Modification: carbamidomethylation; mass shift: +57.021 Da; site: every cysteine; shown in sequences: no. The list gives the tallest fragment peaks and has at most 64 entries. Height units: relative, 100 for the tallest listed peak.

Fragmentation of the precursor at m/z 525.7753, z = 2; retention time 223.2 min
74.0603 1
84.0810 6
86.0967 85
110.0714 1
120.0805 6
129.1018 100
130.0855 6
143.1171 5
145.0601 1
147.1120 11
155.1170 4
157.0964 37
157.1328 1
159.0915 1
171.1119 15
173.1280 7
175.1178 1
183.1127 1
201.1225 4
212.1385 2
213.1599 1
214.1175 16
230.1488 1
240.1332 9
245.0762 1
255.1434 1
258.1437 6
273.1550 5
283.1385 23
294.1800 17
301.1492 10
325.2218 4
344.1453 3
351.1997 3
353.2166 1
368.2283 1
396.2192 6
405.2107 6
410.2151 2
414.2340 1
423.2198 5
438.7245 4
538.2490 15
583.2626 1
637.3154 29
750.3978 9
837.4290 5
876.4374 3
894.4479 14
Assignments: 147.1120 -> y1 +K, 294.1800 -> y2 +F, 423.2198 -> y3 +E, 538.2490 -> y4 +D, 637.3154 -> y5 +V, 750.3978 -> y6 +L, 837.4290 -> y7 +S, 894.4479 -> y8 +G, 157.0964 -> b1 +[Carbamyl]-L, 214.1175 -> b2 +G, 301.1492 -> b3 +S, 414.2340 -> b4 +L, 130.0855 -> y1-NH3, 405.2107 -> y3-H2O, 410.2151 -> y7-H2O 2+, 876.4374 -> y8-H2O, 438.7245 -> y8-H2O 2+, 283.1385 -> b3-H2O, 396.2192 -> b4-H2O, 129.1018 -> a1, 273.1550 -> a3, 145.0601 -> int. GS, 173.1280 -> int. SL-CO, 183.1127 -> int. SL-H2O, 201.1225 -> int. SL, 213.1599 -> int. LV, 240.1332 -> int. GSL-H2O, 245.0762 -> int. DE, 258.1437 -> int. GSL, 344.1453 -> int. VDE, 84.0810 -> immonium K-NH3, 86.0967 -> immonium L/I, 120.0805 -> immonium F
Peptide call: [Carbamyl]-LGSLVDEFK
Posterior probability: 99%
Close rivals: -
Modifications: carbamylation on the N-terminus
Theoretical neutral mass: 1049.5393 Da
Intensity explained: 91%
Backbone bonds with an ion: 8 of 8
Protein: X-ray repair cross-complementing protein 6 (XRCC6, P12956)
Observed mass: 1049.536 Da
Order not shown by the fragments: none

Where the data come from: The material is from Homo sapiens. Peptide fragmentation: HCD.